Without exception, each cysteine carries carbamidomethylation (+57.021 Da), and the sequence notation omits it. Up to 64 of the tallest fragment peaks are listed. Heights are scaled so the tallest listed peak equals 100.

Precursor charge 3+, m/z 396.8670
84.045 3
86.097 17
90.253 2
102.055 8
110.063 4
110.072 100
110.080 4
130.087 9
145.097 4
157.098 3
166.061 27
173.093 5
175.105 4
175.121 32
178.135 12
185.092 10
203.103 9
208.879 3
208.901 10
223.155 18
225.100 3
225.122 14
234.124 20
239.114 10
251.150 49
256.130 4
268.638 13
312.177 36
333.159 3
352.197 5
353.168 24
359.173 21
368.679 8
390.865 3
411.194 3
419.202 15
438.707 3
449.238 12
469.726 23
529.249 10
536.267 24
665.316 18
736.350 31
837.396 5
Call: LHTTAESHHR (99%)
Mods: none | Formula: C49H77N19O16 | Monoisotopic mass: 1187.5796 Da | Intensity explained: 79% | Measured neutral mass: 1187.579 Da
Interpreted peaks:
  84.045 imm. E-H2O
  86.097 imm. L/I
  102.055 imm. E
  110.072 imm. H
  145.097 TA-CO internal
  173.093 TA internal
  175.121 y1
  185.092 TT-H2O internal
  203.103 TT internal
  223.155 a2
  225.100 SH internal
  225.122 y3 2+
  239.114 HT internal
  251.150 b2
  268.638 y4 2+
  312.177 y2
  333.159 y5 2+
  352.197 b3
  359.173 y9 3+
  368.679 y6 2+
  390.865 parent-H2O 3+
  419.202 y7 2+
  449.238 y3
  469.726 y8 2+
  529.249 y9-H2O 2+
  536.267 y4
  665.316 y5
  736.350 y6
  837.396 y7

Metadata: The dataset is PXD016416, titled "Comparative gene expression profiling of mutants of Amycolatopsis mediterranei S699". The sample material stems from Amycolatopsis mediterranei S699. Sample details: material: cells. Proteins were subjected to digestion with trypsin. What were the spectra measured on? Q Exactive.